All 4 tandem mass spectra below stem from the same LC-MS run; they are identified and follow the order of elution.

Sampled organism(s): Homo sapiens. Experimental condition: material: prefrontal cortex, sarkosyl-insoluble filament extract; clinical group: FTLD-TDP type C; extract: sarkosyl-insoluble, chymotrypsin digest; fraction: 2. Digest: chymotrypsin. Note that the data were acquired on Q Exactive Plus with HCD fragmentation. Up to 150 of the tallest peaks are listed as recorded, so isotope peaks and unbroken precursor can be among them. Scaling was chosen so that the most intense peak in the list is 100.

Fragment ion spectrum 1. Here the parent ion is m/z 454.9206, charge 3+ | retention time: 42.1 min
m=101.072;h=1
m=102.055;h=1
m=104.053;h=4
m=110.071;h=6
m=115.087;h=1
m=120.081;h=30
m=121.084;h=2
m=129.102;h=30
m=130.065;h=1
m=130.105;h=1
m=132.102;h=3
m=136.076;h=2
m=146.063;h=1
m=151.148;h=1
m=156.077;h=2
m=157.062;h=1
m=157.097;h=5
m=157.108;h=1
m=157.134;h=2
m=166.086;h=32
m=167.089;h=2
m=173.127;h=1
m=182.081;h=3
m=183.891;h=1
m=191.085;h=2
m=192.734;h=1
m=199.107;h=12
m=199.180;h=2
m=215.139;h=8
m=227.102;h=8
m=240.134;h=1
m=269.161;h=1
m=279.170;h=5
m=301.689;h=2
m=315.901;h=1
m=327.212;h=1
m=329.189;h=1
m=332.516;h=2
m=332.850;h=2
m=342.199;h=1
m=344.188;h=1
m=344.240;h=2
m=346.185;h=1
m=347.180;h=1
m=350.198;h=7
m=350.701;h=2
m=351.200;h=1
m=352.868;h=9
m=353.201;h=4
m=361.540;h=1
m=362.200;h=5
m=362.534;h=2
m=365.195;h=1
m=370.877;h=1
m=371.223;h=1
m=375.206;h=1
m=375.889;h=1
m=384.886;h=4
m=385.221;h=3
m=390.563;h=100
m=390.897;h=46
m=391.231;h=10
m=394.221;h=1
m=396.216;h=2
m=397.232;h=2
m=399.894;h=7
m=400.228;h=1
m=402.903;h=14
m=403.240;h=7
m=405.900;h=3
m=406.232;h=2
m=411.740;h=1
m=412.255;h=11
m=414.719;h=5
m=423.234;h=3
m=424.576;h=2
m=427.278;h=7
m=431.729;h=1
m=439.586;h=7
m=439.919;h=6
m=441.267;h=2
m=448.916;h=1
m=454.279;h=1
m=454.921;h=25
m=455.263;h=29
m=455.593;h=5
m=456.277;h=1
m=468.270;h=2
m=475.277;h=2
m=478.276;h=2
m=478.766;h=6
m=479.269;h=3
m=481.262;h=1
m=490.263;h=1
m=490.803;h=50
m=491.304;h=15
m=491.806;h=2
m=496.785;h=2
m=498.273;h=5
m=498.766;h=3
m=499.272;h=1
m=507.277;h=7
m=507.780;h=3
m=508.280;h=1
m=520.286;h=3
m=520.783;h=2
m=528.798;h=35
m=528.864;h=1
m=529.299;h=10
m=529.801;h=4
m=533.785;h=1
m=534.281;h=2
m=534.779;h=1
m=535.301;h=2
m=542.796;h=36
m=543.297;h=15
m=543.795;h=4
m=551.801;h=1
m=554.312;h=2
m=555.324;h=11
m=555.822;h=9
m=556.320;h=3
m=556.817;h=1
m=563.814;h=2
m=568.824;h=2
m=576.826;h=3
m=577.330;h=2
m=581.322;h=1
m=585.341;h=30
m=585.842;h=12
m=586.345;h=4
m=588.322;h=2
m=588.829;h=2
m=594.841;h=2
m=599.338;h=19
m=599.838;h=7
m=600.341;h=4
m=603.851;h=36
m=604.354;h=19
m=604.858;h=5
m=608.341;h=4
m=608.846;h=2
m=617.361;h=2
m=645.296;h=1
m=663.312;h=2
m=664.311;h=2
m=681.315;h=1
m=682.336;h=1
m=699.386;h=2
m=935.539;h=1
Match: RASLRDEKGALF
Posterior probability: 99%
Alternatives: none close
Chemical formula: C59H99N19O18
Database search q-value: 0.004
Measured neutral mass: 1361.740 Da
Order taken from the database: R1-D6
What each peak is: 102.055: imm. E, 120.081: imm. F, 121.084: imm. F isotope, 166.086: y1, 167.089: y1 isotope, 279.170: y2, 350.198: b6^2+, 350.701: b6^2+ isotope, 351.200: b6^2+ 2nd isotope, 385.221: int LRD, 414.719: b7^2+, 448.916: p-H2O^3+, 454.921: p^3+, 478.766: b8^2+, 479.269: b8^2+ isotope, 498.273: b9-H2O^2+, 498.766: b9-NH3^2+, 499.272: b9-NH3^2+ isotope, 507.277: b9^2+, 507.780: b9^2+ isotope, 508.280: b9^2+ 2nd isotope, 533.785: b10-H2O^2+, 534.281: b10-NH3^2+, 534.779: b10-NH3^2+ isotope, 542.796: b10^2+, 543.297: b10^2+ isotope, 543.795: b10^2+ 2nd isotope, 599.338: b11^2+, 599.838: b11^2+ isotope, 600.341: b11^2+ 2nd isotope, 699.386: b6

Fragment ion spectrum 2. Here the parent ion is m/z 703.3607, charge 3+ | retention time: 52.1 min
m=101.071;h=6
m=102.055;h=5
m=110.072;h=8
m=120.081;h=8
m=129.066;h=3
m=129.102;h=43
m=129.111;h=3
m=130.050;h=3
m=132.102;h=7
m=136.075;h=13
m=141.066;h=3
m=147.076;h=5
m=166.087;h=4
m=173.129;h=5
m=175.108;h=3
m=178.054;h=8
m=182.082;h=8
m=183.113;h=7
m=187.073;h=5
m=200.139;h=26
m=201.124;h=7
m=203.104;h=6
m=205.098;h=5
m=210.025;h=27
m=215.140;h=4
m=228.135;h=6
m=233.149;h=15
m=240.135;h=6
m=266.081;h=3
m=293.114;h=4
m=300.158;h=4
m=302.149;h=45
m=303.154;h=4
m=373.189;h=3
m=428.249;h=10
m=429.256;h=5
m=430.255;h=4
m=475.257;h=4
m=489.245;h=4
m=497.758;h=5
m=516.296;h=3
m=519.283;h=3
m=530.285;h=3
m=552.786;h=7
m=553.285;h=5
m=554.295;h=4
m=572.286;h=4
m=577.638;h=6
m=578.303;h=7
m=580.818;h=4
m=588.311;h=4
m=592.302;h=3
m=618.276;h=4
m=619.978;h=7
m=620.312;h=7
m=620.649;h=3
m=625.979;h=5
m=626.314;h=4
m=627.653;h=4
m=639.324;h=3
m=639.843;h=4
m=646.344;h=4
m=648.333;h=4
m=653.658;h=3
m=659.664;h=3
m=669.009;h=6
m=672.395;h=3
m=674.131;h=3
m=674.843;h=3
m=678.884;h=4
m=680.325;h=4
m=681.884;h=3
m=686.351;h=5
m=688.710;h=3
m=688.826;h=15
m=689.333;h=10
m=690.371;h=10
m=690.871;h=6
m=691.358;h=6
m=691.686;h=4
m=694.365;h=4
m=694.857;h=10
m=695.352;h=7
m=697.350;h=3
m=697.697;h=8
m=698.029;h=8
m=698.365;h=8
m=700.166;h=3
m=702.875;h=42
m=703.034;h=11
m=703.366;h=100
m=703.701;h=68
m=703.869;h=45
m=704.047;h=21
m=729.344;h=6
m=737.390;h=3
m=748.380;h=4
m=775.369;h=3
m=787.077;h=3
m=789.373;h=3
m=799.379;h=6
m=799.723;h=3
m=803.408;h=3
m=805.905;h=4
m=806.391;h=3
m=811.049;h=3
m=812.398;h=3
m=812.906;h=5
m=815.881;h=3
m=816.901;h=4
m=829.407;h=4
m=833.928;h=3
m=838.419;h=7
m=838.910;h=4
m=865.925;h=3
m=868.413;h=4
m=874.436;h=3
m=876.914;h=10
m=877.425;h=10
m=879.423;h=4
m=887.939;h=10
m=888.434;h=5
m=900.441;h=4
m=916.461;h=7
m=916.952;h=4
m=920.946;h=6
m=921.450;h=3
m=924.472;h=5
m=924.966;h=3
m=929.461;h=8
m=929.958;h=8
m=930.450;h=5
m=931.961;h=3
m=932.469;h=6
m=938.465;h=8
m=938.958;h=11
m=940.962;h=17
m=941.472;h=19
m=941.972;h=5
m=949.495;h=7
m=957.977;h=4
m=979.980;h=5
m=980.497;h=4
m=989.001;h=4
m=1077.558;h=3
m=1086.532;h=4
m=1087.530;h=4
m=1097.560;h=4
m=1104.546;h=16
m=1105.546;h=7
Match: NLKEEDGRYRDPTTVTTL
Posterior probability: 99%
Alternatives: none close
Chemical formula: C89H146N26O33
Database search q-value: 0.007
Protein: Serine/threonine-protein phosphatase 2A 55 kDa regulatory subunit B alpha isoform (PPP2R2A, P63151)
Organism: Homo sapiens
Measured neutral mass: 2107.060 Da
Order taken from the database: N1-L2, E5-D6, G7-D11, P12-T14
What each peak is: 102.055: imm. E, 132.102: y1, 136.075: imm. Y, 200.139: a2, 215.140: y2-H2O, 228.135: b2, 233.149: y2, 300.158: int PTT, 516.296: y5-H2O, 627.653: y16^3+, 680.325: b11-NH3^2+, 688.826: b11^2+, 689.333: b11^2+ isotope, 690.371: y12^2+, 690.871: y12^2+ isotope, 697.350: p-H2O^3+, 697.697: p-NH3^3+, 698.029: p-NH3^3+ isotope, 698.365: p-NH3^3+ 2nd isotope, 729.344: b6, 803.408: y14-H2O^2+, 812.398: y14^2+, 812.906: y14^2+ isotope, 829.407: b14-H2O^2+, 838.419: b14^2+, 868.413: y15-NH3^2+, 876.914: y15^2+, 879.423: b15-NH3^2+, 887.939: b15^2+, 888.434: b15^2+ isotope, 924.472: b8-H2O, 929.461: b16-H2O^2+, 929.958: b16-H2O^2+ isotope, 931.961: y16-H2O^2+, 932.469: y16-NH3^2+, 938.465: b16^2+, 940.962: y16^2+, 941.472: y16^2+ isotope, 941.972: y16^2+ 2nd isotope, 979.980: b17-H2O^2+, 989.001: b17^2+

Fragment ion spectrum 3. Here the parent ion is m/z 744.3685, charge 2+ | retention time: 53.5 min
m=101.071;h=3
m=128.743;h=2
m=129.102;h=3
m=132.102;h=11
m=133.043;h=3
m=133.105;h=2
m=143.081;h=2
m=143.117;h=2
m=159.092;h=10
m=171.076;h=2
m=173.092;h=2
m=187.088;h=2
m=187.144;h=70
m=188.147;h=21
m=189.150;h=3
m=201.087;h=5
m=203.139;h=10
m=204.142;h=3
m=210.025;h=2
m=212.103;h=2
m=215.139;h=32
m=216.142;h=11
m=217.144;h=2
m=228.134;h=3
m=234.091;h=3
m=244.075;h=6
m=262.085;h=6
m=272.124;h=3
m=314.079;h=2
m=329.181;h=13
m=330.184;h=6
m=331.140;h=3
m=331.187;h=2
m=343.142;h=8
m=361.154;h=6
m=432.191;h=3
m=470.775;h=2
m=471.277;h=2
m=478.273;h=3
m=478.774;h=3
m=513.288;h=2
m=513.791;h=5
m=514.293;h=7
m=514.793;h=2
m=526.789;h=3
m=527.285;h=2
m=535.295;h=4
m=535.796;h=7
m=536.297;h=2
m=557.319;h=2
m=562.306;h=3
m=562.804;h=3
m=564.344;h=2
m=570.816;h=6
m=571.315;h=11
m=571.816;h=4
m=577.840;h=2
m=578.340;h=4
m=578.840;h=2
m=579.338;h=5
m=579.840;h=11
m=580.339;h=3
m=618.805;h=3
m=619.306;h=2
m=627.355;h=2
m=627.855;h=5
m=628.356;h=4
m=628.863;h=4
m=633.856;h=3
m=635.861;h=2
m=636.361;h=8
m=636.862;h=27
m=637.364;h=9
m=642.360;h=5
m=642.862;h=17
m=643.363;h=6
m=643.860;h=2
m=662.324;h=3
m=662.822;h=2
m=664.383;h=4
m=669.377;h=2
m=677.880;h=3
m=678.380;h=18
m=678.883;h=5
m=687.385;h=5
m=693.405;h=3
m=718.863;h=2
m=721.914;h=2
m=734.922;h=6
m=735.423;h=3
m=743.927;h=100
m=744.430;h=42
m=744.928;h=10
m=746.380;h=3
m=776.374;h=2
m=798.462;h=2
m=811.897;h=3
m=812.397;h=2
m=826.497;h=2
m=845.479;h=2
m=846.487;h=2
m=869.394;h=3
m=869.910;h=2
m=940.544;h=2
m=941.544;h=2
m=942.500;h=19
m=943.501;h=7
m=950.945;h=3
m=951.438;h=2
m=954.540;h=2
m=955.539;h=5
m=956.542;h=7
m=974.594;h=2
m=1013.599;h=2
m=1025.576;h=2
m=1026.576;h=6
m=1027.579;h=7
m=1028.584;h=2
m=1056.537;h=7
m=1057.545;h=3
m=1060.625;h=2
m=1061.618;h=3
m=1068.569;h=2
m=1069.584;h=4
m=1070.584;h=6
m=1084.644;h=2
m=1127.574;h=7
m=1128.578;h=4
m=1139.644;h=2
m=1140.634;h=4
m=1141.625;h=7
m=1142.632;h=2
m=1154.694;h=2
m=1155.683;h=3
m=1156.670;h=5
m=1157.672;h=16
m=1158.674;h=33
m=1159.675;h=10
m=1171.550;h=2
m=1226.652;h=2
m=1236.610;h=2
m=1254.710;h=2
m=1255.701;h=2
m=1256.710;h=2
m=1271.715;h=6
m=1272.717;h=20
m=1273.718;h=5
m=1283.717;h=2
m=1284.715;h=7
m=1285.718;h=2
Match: C[Carbamidomethyl]TVANPVSRDAQGL
Posterior probability: 90%
Alternatives: none close
Chemical formula: C60H102N20O22S
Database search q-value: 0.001
Protein: Major vault protein (MVP, Q14764)
Organism: Homo sapiens
Measured neutral mass: 1486.722 Da
Order taken from the database: C1-T2, P6-V7, S8-A11, Q12-G13
What each peak is: 101.071: imm. Q, 132.102: y1, 133.043: a1, 133.105: y1 isotope, 234.091: a2, 244.075: b2-H2O, 262.085: b2, 343.142: b3-H2O, 361.154: b3, 432.191: b4, 746.380: y7, 942.500: y9, 943.501: y9 isotope, 1056.537: y10, 1057.545: y10 isotope, 1127.574: y11, 1128.578: y11 isotope, 1171.550: b11, 1226.652: y12

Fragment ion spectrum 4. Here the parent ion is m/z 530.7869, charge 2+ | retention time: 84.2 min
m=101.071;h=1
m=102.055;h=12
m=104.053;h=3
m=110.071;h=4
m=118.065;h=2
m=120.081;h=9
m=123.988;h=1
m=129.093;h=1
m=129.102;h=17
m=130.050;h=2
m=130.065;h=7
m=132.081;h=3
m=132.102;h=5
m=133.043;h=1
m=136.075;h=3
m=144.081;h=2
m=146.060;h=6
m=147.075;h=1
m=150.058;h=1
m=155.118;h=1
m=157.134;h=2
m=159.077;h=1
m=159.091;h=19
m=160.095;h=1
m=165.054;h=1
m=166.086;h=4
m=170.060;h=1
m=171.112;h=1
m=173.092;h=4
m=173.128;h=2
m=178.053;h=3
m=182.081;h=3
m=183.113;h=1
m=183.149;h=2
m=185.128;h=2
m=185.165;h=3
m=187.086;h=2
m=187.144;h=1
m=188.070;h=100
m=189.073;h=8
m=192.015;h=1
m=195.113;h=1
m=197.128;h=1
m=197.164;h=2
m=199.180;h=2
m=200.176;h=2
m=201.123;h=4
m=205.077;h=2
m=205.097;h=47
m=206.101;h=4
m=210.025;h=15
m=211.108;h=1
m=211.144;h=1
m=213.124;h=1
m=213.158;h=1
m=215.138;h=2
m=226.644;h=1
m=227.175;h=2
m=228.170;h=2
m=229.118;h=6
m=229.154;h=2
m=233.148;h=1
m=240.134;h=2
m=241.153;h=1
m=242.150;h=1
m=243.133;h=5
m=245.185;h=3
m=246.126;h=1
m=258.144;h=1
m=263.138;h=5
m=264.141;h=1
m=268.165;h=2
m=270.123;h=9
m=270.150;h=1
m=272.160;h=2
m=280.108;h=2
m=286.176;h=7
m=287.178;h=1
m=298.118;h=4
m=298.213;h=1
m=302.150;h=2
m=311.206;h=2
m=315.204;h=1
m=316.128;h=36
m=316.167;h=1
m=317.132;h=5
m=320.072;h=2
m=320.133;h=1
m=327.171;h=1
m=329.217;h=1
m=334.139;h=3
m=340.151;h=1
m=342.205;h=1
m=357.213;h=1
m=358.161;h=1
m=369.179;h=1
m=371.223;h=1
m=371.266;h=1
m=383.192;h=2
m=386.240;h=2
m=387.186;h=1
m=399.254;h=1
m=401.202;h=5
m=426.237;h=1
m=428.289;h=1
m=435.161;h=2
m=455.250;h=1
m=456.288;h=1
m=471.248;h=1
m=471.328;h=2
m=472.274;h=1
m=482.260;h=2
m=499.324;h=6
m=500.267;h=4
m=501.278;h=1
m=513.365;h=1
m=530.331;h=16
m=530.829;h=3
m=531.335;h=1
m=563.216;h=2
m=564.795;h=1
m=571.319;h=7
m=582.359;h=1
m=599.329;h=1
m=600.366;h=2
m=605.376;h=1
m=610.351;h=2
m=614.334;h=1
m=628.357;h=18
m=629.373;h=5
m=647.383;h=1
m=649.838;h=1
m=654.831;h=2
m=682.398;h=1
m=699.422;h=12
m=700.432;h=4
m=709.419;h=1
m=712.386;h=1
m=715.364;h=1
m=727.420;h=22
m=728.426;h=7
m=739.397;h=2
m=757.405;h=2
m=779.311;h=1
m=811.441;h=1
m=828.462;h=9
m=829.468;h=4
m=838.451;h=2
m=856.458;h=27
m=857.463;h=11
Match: KVSALEVEW
Posterior probability: 99%
Alternatives: none close
Chemical formula: C49H77N11O15
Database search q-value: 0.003
Protein: Malonate--CoA ligase ACSF3, mitochondrial (ACSF3, Q4G176)
Organism: Homo sapiens
Measured neutral mass: 1059.559 Da
Order taken from the database: K1-V2
What each peak is: 102.055: imm. E, 159.091: imm. W, 160.095: imm. W isotope, 187.086: y1-H2O, 200.176: a2, 205.097: y1, 206.101: y1 isotope, 211.144: b2-NH3, 228.170: b2, 240.134: int VSA-H2O, 258.144: int VSA, 272.160: int SAL, 315.204: b3, 316.128: y2-H2O, 317.132: y2-H2O isotope, 334.139: y2, 340.151: int EVE-H2O, 358.161: int EVE, 386.240: b4, 401.202: int SALE, 471.328: a5, 499.324: b5, 610.351: b6-H2O, 628.357: b6, 709.419: b7-H2O